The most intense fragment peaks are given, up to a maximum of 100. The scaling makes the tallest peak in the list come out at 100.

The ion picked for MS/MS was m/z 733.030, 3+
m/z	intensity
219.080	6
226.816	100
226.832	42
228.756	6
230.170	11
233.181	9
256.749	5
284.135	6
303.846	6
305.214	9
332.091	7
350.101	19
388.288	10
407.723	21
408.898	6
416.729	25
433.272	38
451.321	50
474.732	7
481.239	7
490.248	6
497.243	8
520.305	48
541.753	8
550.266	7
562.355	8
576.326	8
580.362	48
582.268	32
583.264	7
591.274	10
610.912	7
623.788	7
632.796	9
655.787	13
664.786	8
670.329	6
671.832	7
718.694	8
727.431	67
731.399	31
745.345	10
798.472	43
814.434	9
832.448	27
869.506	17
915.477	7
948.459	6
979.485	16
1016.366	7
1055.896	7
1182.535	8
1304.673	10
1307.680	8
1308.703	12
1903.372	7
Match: [TMTpro]-QSPNTM[Oxidation]SDM[Oxidation]AAFEK[TMTpro]
Confidence in the match: 99%
Modified residues: a TMTpro tag on the N-terminus, oxidation on M6, oxidation on M9 and a TMTpro tag on K14 | Formula: C80[13C]14H151N19[15N]4O32S2 | Explained intensity: 47% | Order taken from the database: P3-N4, S7-M9
What each peak is: 219.080 int(M[Oxidation]A) | 305.214 cleaved tag | 332.091 int(M[Oxidation]SD-H2O) | 350.101 int(M[Oxidation]SD) | 433.272 b1 | 451.321 y1 | 520.305 b2 | 562.355 y2-H2O | 580.362 y2 | 727.431 y3 | 731.399 b4 | 798.472 y4 | 814.434 b5-H2O | 832.448 b5 | 869.506 y5 | 979.485 b6

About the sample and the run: The digest was prepared with trypsin. Spectrometer: Orbitrap Fusion Lumos.